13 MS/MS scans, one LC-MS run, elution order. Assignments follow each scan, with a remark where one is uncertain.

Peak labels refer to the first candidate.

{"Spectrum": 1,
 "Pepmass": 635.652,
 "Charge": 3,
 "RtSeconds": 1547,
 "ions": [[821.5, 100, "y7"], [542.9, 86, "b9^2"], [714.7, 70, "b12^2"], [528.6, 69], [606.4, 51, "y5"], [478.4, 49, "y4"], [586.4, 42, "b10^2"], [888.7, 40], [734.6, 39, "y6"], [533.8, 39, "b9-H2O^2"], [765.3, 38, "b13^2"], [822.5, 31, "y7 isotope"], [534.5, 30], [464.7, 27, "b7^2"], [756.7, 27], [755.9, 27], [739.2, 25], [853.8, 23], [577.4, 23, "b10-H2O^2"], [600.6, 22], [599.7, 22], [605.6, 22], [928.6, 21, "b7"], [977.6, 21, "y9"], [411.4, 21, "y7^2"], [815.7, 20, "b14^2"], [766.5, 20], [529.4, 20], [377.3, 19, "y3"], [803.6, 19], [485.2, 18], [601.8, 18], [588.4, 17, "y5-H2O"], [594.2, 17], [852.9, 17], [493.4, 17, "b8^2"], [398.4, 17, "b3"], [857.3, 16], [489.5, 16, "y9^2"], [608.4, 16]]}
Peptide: RQLSEQE(+57.02)GVSQQTTTR (prob. 0.30); RQLSE(+57.02)QEGVSQQTTTR (prob. 0.30); (+57.02)-RQLSEQEGVSQQTTTR (prob. 0.15)
The doubt is over which residue is modified.
Measured neutral mass: 1903.934 Da

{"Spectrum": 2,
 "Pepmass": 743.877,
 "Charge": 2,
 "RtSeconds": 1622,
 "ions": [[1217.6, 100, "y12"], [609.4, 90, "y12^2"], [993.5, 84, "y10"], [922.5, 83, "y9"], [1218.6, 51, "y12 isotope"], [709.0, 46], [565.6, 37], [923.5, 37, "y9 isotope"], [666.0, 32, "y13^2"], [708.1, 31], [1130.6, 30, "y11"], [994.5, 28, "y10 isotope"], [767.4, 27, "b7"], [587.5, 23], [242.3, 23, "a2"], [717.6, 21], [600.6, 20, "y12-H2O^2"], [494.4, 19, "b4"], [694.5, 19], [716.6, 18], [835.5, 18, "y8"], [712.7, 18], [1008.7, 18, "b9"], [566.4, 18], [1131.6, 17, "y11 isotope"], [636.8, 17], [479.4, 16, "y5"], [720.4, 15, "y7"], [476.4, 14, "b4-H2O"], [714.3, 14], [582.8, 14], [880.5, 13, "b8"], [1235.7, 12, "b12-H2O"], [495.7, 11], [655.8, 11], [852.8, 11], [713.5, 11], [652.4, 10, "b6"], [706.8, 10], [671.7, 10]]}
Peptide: (+57.02)-VISHASDLQSSASK (prob. 0.70)
Measured neutral mass: 1485.739 Da

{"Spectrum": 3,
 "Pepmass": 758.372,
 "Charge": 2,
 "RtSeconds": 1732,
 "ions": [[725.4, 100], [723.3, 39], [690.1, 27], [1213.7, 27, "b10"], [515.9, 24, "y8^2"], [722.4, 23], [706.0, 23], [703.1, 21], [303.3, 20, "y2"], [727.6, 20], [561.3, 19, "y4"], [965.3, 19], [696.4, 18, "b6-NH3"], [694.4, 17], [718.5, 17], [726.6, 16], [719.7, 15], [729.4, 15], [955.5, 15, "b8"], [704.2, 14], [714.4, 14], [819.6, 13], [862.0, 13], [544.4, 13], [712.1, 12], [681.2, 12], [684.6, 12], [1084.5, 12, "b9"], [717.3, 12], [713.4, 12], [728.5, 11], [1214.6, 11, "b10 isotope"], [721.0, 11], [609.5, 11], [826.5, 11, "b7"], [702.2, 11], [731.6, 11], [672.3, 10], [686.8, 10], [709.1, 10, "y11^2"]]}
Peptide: VAE(+57.02)EARLEEEQR (prob. 0.30); VAEE(+57.02)ARLEEEQR (prob. 0.25); (+57.02)-VAEEARLEEEQR (prob. 0.10)
The doubt is over which residue is modified.
Measured neutral mass: 1514.729 Da

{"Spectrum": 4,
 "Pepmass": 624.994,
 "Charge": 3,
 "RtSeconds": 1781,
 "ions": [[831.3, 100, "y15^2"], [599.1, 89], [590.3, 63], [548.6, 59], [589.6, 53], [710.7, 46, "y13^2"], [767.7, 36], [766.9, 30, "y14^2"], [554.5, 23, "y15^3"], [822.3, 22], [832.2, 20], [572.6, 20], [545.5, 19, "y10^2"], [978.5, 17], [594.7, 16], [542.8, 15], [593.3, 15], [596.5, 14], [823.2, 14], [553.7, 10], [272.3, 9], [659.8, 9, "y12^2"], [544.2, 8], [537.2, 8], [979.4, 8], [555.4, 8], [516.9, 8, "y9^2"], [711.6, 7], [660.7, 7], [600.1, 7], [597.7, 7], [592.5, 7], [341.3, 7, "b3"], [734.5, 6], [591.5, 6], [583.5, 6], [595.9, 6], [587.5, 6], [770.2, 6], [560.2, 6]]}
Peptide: LVQITQTGPSSKED(+57.02)NAK (prob. 0.15); LVQITQTGPSSKE(+57.02)DNAK (prob. 0.15)
The doubt is over which residue is modified.
Measured neutral mass: 1871.960 Da

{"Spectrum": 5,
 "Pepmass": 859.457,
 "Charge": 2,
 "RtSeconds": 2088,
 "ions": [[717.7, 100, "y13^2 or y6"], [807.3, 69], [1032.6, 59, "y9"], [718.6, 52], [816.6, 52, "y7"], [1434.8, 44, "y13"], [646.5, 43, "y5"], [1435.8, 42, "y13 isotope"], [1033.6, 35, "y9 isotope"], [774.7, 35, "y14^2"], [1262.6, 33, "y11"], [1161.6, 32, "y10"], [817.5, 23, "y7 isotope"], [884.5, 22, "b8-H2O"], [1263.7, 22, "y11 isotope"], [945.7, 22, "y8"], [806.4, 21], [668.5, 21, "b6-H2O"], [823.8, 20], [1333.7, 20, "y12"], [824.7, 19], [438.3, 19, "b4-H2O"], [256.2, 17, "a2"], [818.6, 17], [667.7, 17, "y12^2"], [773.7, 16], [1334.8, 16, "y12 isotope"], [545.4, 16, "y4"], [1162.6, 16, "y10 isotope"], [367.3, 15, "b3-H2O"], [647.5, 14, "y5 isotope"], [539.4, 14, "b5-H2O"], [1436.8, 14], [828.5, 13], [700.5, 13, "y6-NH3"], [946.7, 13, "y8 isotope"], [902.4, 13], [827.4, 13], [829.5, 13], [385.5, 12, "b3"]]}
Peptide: (+57.02)-LLTATESEVATQNRK (prob. 0.85)
Protein's organism: Drosophila melanogaster
Measured neutral mass: 1716.899 Da
Order taken from the database: V9-A10, Q12-K15

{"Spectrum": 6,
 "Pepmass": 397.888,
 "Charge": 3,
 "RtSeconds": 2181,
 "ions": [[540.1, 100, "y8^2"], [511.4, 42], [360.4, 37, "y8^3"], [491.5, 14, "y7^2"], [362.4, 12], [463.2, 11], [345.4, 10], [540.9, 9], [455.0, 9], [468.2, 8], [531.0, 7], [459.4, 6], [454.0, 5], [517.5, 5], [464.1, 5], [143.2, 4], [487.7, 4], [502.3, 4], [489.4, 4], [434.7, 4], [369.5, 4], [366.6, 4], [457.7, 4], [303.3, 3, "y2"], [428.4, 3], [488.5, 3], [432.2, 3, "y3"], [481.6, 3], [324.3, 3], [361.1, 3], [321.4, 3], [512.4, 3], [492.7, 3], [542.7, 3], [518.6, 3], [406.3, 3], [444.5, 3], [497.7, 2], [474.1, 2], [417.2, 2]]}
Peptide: IPLH(+57.02)ELEQR (prob. 0.35); IPLHE(+57.02)LEQR (prob. 0.10); IPLHELE(+57.02)QR (prob. 0.10); (+57.02)-IPLHELEQR (prob. 0.05)
The doubt is over which residue is modified.
Measured neutral mass: 1190.642 Da

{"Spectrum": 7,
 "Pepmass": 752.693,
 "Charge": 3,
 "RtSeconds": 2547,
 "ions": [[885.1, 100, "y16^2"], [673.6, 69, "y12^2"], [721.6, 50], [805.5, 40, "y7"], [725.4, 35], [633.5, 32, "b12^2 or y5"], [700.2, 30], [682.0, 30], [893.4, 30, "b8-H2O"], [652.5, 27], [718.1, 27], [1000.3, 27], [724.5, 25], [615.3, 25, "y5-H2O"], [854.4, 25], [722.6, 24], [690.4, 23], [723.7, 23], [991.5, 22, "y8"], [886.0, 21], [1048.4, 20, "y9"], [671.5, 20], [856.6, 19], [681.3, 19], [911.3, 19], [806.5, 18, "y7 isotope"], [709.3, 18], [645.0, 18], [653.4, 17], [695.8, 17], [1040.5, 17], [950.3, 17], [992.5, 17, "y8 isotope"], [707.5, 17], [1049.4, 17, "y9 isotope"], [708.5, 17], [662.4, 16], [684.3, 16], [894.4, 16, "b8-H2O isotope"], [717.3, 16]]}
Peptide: EETKPPQTPAEGE(+57.02)GDPEFIK (prob. 0.20); EETKPPQTPAE(+57.02)GEGDPEFIK (prob. 0.10); EETKPPQTPAEGEGDPE(+57.02)FIK (prob. 0.05)
The doubt is over which residue is modified.
Measured neutral mass: 2255.057 Da

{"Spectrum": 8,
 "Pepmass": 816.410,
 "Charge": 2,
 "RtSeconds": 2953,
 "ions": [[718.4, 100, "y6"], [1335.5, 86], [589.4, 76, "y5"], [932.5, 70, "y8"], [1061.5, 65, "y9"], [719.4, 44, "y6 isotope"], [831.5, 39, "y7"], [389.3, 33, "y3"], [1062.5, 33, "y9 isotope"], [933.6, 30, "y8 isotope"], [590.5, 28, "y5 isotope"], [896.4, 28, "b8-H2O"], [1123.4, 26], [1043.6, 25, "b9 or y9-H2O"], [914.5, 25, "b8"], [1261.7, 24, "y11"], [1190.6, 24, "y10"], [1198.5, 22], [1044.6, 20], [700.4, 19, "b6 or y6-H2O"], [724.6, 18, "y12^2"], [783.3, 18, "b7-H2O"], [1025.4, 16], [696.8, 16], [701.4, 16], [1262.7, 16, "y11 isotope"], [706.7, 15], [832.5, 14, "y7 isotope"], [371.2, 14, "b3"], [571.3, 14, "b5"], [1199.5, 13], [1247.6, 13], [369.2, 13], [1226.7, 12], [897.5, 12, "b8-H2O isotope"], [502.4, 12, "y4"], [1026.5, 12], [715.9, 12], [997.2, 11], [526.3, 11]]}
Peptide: LAE(+57.02)AEETIESLNQK (prob. 0.45); (+57.02)-LAEAEETIESLNQK (prob. 0.25)
The doubt is over which residue is modified.
Measured neutral mass: 1630.805 Da

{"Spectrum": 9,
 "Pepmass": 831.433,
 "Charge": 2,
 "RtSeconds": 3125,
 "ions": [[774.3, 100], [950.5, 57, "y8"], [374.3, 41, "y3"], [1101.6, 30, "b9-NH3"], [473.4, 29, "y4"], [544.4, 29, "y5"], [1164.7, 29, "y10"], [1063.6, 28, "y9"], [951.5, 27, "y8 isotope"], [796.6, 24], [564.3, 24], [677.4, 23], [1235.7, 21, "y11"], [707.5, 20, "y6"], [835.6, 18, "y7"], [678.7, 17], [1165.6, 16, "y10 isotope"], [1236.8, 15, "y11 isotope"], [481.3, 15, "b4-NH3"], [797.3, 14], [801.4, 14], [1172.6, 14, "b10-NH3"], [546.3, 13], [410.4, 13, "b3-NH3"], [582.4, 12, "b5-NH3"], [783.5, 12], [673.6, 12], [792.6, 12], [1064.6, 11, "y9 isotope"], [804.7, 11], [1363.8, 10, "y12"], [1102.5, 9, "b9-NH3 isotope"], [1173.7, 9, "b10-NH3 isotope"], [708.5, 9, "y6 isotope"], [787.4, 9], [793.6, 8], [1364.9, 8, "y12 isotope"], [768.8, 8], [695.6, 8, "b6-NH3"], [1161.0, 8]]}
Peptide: (+57.02)-QLQATLDQYAVAQR (prob. 0.30)
Measured neutral mass: 1660.851 Da

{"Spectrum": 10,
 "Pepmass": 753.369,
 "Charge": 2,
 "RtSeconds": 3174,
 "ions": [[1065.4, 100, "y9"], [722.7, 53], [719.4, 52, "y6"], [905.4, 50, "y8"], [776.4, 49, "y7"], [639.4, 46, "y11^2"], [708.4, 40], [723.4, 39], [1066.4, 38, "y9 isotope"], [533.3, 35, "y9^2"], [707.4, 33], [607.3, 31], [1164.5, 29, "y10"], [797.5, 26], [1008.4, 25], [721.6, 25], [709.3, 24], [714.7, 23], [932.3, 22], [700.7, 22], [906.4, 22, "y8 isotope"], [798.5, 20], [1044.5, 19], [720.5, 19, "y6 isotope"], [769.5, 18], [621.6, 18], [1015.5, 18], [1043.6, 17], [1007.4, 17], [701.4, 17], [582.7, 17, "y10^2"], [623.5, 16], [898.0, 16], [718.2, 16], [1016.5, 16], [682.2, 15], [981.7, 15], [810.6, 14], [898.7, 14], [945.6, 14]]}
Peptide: EVLVC(+57.02)EGPE(+57.02)AFAK (prob. 0.60)
Measured neutral mass: 1504.723 Da

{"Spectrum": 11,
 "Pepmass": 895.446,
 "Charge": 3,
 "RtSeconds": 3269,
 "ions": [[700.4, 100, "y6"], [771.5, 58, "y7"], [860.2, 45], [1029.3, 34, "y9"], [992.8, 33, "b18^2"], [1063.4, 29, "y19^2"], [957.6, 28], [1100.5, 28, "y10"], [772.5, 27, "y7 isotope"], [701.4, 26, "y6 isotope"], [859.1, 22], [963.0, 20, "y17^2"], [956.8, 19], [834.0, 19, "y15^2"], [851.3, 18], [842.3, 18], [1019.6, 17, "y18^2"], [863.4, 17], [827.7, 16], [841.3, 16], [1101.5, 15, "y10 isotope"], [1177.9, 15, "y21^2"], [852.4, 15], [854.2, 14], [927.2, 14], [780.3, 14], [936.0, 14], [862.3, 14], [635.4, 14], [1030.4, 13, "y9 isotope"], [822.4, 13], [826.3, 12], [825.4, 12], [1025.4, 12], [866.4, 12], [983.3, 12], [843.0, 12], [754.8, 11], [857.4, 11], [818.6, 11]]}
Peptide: ISETQSIEEKPIEVAEEAPEETPK picked at isotope +1 (prob. 0.90)
Protein's organism: Drosophila melanogaster
Measured neutral mass: 2683.316 Da (M+1 peak)
Order taken from the database: I1-E3, T4-Q5, K10-V14, P19-K24

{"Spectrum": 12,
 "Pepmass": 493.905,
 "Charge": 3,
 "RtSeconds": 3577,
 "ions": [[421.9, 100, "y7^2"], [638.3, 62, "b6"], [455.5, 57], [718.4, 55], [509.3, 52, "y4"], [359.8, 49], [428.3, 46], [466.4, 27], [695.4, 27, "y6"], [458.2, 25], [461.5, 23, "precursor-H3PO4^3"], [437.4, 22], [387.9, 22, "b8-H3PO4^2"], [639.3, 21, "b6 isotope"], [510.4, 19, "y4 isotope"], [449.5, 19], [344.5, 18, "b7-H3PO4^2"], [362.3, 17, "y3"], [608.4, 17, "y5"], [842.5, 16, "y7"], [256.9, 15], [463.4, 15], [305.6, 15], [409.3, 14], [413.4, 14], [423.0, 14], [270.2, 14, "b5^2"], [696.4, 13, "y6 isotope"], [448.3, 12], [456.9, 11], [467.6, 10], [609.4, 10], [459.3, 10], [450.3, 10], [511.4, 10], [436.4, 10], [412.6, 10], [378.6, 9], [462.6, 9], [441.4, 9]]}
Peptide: RAGS(+79.97)SVFSVFSQK (prob. 0.65); RAGSS(+79.97)VFSVFSQK (prob. 0.25)
The doubt is over which residue is modified.
Measured neutral mass: 1478.693 Da

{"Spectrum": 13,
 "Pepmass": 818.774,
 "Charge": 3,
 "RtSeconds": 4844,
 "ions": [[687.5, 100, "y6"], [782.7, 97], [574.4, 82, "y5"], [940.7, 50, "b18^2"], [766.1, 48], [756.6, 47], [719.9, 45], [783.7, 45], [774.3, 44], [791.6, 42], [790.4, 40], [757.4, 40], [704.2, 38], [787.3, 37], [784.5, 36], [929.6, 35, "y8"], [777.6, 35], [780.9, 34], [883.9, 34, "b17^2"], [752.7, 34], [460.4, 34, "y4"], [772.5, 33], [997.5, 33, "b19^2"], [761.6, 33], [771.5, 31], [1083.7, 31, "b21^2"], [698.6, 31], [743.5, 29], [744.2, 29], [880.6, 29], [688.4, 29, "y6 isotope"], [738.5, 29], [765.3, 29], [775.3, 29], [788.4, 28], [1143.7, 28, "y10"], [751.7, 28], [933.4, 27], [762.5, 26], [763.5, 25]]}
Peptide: GQIQAANTLTNVVDVELINDGIR picked at isotope +1 (prob. 0.90)
Protein's organism: Drosophila melanogaster
Measured neutral mass: 2453.300 Da (M+1 peak)
Order taken from the database: G1-V13, D14-V15, E16-L17, D20-G21, I22-R23

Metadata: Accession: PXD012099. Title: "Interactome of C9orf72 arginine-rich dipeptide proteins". The specimen is from Drosophila melanogaster. Conditions of this sample: material: brain (adult neurons); genotype: elavGS-driven polyPR (90-100 repeats) with GSTAP tag; treatment: bait: polyPR; extract: tandem affinity purification (GSTAP). Proteolytic enzyme: trypsin. Tandem mass spectra were obtained on LTQ Orbitrap Velos by means of CID fragmentation. Low-resolution MS/MS; allow 0.5 m/z on fragment masses.